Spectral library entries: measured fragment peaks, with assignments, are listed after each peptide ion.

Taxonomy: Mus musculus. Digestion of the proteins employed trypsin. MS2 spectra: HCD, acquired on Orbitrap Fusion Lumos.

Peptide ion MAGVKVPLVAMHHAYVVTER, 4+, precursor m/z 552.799
* m_z:129.102 | abundance:706
* m_z:130.068 | abundance:126
* m_z:136.075 | abundance:174 | ion:imm(Y)
* m_z:147.113 | abundance:135
* m_z:175.090 | abundance:384 | ion:a2
* m_z:175.119 | abundance:176 | ion:y1
* m_z:176.020 | abundance:164
* m_z:178.261 | abundance:202
* m_z:183.149 | abundance:121
* m_z:185.055 | abundance:101
* m_z:185.165 | abundance:104
* m_z:197.129 | abundance:125 | ion:int(VP)
* m_z:203.085 | abundance:190 | ion:b2
* m_z:210.025 | abundance:239
* m_z:212.041 | abundance:177
* m_z:213.087 | abundance:196
* m_z:215.139 | abundance:110
* m_z:218.150 | abundance:355
* m_z:229.118 | abundance:120
* m_z:270.192 | abundance:264
* m_z:328.204 | abundance:125
* m_z:339.168 | abundance:132
* m_z:342.201 | abundance:138 | ion:b7++
* m_z:384.261 | abundance:192 | ion:int(GVKV)
* m_z:405.208 | abundance:270 | ion:y3
* m_z:430.229 | abundance:605
* m_z:455.301 | abundance:108
* m_z:471.076 | abundance:128
* m_z:487.756 | abundance:151 | ion:y8++
* m_z:504.277 | abundance:399 | ion:y4
* m_z:541.623 | abundance:136 | ion:y14+++
* m_z:543.797 | abundance:126
* m_z:555.784 | abundance:103
* m_z:556.287 | abundance:263 | ion:y9++
* m_z:586.340 | abundance:259 | ion:b6
* m_z:603.348 | abundance:158 | ion:y5
* m_z:605.034 | abundance:117
* m_z:605.291 | abundance:126
* m_z:621.809 | abundance:207 | ion:y10++
* m_z:642.311 | abundance:507
* m_z:657.322 | abundance:513 | ion:y11++
* m_z:669.375 | abundance:159 | ion:y18+++
* m_z:693.047 | abundance:427 | ion:y19+++
* m_z:706.863 | abundance:573 | ion:y12++
* m_z:721.885 | abundance:121 | ion:b14++
* m_z:722.391 | abundance:177 | ion:b14++ isotope
* m_z:724.365 | abundance:418
* m_z:757.400 | abundance:111
* m_z:763.404 | abundance:214 | ion:y13++
* m_z:766.410 | abundance:283 | ion:y6
* m_z:772.390 | abundance:142
* m_z:796.483 | abundance:361 | ion:b8
* m_z:806.703 | abundance:113
* m_z:811.928 | abundance:999 | ion:y14++
* m_z:832.382 | abundance:109
* m_z:834.453 | abundance:103
* m_z:837.443 | abundance:366 | ion:y7
* m_z:861.457 | abundance:221 | ion:y15++
* m_z:888.931 | abundance:104
* m_z:889.407 | abundance:134
* m_z:944.949 | abundance:105
* m_z:974.510 | abundance:396 | ion:y8
* m_z:976.497 | abundance:102
* m_z:1111.567 | abundance:162 | ion:y9
Confidence in the match: very strong

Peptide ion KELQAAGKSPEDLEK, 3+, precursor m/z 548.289
* m_z:126.042 | abundance:166
* m_z:129.102 | abundance:930 | ion:y1-H2O
* m_z:130.086 | abundance:217 | ion:y1-NH3
* m_z:143.068 | abundance:195
* m_z:147.113 | abundance:485 | ion:y1
* m_z:171.063 | abundance:334
* m_z:175.119 | abundance:270
* m_z:178.262 | abundance:456
* m_z:186.124 | abundance:235
* m_z:199.107 | abundance:202
* m_z:201.123 | abundance:714
* m_z:240.134 | abundance:248 | ion:b2-H2O
* m_z:242.150 | abundance:163
* m_z:251.122 | abundance:144
* m_z:258.145 | abundance:395 | ion:b2
* m_z:262.087 | abundance:273
* m_z:276.157 | abundance:213 | ion:y2
* m_z:279.116 | abundance:308
* m_z:290.080 | abundance:250
* m_z:350.153 | abundance:249
* m_z:365.686 | abundance:161 | ion:y6++
* m_z:389.239 | abundance:190 | ion:y3
* m_z:390.249 | abundance:168
* m_z:404.739 | abundance:184 | ion:b8-H2O++
* m_z:463.151 | abundance:218
* m_z:471.657 | abundance:148
* m_z:479.641 | abundance:341
* m_z:480.141 | abundance:349
* m_z:488.642 | abundance:593
* m_z:489.151 | abundance:497
* m_z:498.166 | abundance:241
* m_z:503.335 | abundance:192
* m_z:517.169 | abundance:514
* m_z:526.172 | abundance:266
* m_z:527.275 | abundance:165
* m_z:536.286 | abundance:256
* m_z:540.268 | abundance:415
* m_z:540.763 | abundance:337
* m_z:542.623 | abundance:529 | ion:prec-NH3+++
* m_z:600.800 | abundance:421
* m_z:601.310 | abundance:284
* m_z:627.820 | abundance:154 | ion:b12++
* m_z:650.397 | abundance:279
* m_z:657.349 | abundance:266
* m_z:657.851 | abundance:368
* m_z:693.373 | abundance:299 | ion:y13++
* m_z:693.869 | abundance:340 | ion:y13++ isotope
* m_z:698.382 | abundance:158 | ion:b7
* m_z:699.369 | abundance:189
* m_z:703.339 | abundance:177
* m_z:707.871 | abundance:999
* m_z:721.438 | abundance:184
* m_z:730.361 | abundance:436 | ion:y6
* m_z:749.386 | abundance:252 | ion:y14-NH3++
* m_z:752.406 | abundance:153
* m_z:753.349 | abundance:203
* m_z:757.894 | abundance:347 | ion:y14++
* m_z:758.394 | abundance:403 | ion:y14++ isotope
* m_z:758.881 | abundance:190
* m_z:772.258 | abundance:212
* m_z:808.468 | abundance:929 | ion:b8-H2O
* m_z:817.388 | abundance:449 | ion:y7
* m_z:881.278 | abundance:183
* m_z:937.507 | abundance:150
Confidence in the match: strong

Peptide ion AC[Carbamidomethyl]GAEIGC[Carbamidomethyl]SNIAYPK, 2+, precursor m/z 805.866
* m_z:128.288 | abundance:91
* m_z:129.101 | abundance:154 | ion:y1-H2O
* m_z:132.163 | abundance:68
* m_z:136.061 | abundance:88
* m_z:136.599 | abundance:67
* m_z:147.113 | abundance:96 | ion:y1
* m_z:175.168 | abundance:75
* m_z:178.053 | abundance:144
* m_z:178.267 | abundance:436
* m_z:185.163 | abundance:379
* m_z:213.159 | abundance:192
* m_z:213.675 | abundance:92
* m_z:218.058 | abundance:93
* m_z:244.164 | abundance:354 | ion:y2
* m_z:255.108 | abundance:112
* m_z:286.138 | abundance:270
* m_z:289.095 | abundance:267 | ion:b3
* m_z:303.213 | abundance:118
* m_z:335.173 | abundance:204
* m_z:341.217 | abundance:191
* m_z:369.177 | abundance:124
* m_z:385.209 | abundance:232
* m_z:407.227 | abundance:163 | ion:y3
* m_z:422.203 | abundance:357
* m_z:508.231 | abundance:97
* m_z:511.248 | abundance:220
* m_z:521.274 | abundance:177
* m_z:634.356 | abundance:191
* m_z:690.883 | abundance:210
* m_z:691.382 | abundance:424
* m_z:691.870 | abundance:272
* m_z:698.427 | abundance:999
* m_z:699.888 | abundance:355
* m_z:752.948 | abundance:103
* m_z:763.397 | abundance:263
* m_z:796.954 | abundance:103
* m_z:877.462 | abundance:109
* m_z:898.536 | abundance:372
* m_z:1007.858 | abundance:115
* m_z:1009.475 | abundance:401 | ion:y9
* m_z:1013.566 | abundance:487
* m_z:1122.547 | abundance:238 | ion:y10
* m_z:1126.654 | abundance:147
* m_z:1213.673 | abundance:195
* m_z:1251.570 | abundance:114
* m_z:1270.710 | abundance:560
* m_z:1379.653 | abundance:169 | ion:y13
* m_z:1398.733 | abundance:246
* m_z:1399.768 | abundance:207
Confidence in the match: very strong

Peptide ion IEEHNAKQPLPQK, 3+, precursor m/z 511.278
* m_z:129.102 | abundance:609 | ion:y1-H2O
* m_z:130.087 | abundance:87 | ion:y1-NH3
* m_z:136.076 | abundance:104
* m_z:147.113 | abundance:208 | ion:y1
* m_z:175.119 | abundance:123
* m_z:183.149 | abundance:194 | ion:int(PL-CO)
* m_z:204.134 | abundance:211
* m_z:211.144 | abundance:85 | ion:int(PL)
* m_z:215.139 | abundance:333 | ion:a2
* m_z:221.140 | abundance:82
* m_z:223.156 | abundance:161
* m_z:226.119 | abundance:265 | ion:int(QP)
* m_z:237.134 | abundance:86
* m_z:243.133 | abundance:172 | ion:b2
* m_z:251.150 | abundance:264
* m_z:267.109 | abundance:106 | ion:int(EH)
* m_z:291.683 | abundance:87 | ion:y5++
* m_z:332.207 | abundance:92
* m_z:346.706 | abundance:88
* m_z:347.218 | abundance:102
* m_z:350.220 | abundance:123
* m_z:365.229 | abundance:180
* m_z:372.224 | abundance:999 | ion:y3
* m_z:387.744 | abundance:111
* m_z:388.244 | abundance:165
* m_z:396.749 | abundance:349
* m_z:397.251 | abundance:598
* m_z:420.222 | abundance:85
* m_z:433.227 | abundance:83
* m_z:466.734 | abundance:121 | ion:b8-H2O++
* m_z:467.230 | abundance:92 | ion:b8-NH3++
* m_z:475.737 | abundance:164 | ion:b8++
* m_z:481.759 | abundance:92
* m_z:502.267 | abundance:151
* m_z:502.771 | abundance:187
* m_z:503.281 | abundance:187
* m_z:505.929 | abundance:82
* m_z:513.279 | abundance:151
* m_z:561.298 | abundance:82
* m_z:580.827 | abundance:227 | ion:y10++
* m_z:582.361 | abundance:603 | ion:y5
* m_z:623.275 | abundance:84 | ion:b5
* m_z:636.346 | abundance:92 | ion:y11-H2O++
* m_z:636.836 | abundance:123 | ion:y11-NH3++
* m_z:642.320 | abundance:137
* m_z:645.352 | abundance:308 | ion:y11++
* m_z:654.431 | abundance:306
* m_z:655.435 | abundance:812
* m_z:665.313 | abundance:120
* m_z:693.391 | abundance:175 | ion:y6-NH3
* m_z:694.305 | abundance:165
* m_z:700.867 | abundance:140 | ion:y12-H2O++
* m_z:701.359 | abundance:188 | ion:y12-NH3++
* m_z:709.872 | abundance:504 | ion:y12++
* m_z:731.438 | abundance:91
* m_z:792.495 | abundance:135
* m_z:793.496 | abundance:179
* m_z:805.394 | abundance:87
* m_z:811.419 | abundance:208
* m_z:822.410 | abundance:194 | ion:b7
* m_z:891.405 | abundance:85
* m_z:894.495 | abundance:208
* m_z:1023.601 | abundance:94 | ion:y9
* m_z:1047.520 | abundance:86 | ion:b9
Confidence in the match: very strong